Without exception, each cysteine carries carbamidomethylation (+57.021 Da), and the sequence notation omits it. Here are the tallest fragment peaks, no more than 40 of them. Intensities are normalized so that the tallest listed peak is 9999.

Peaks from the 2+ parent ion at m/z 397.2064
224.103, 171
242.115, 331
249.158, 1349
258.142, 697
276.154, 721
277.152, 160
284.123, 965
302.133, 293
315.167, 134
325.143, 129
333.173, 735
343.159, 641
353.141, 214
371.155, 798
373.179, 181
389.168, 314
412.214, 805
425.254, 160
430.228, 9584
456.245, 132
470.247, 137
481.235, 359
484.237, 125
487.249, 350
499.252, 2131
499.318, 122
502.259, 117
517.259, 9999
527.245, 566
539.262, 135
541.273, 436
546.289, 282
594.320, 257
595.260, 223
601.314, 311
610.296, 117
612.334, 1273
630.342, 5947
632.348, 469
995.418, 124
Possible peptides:
1) YLSPGEK | 99%
Modifications: none
Mass error: -4.4 ppm
Bonds covered: 5 of 6
Neutral mass: 792.398 Da
Residues whose order the peaks leave open: E6-K7
Marked peaks: [(517.259, "y5"), (430.228, "y4"), (630.342, "y6"), (499.252, "y5-H2O"), (249.158, "a2"), (612.334, "y6-H2O"), (284.123, "internal-PGE"), (412.214, "y4-H2O"), (371.155, "internal-SPGE"), (333.173, "y3"), (276.154, "y2"), (258.142, "y2-H2O"), (277.152, "b2"), (315.167, "y3-H2O")]

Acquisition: enzyme=trypsin. MS/MS acquired on timsTOF Pro.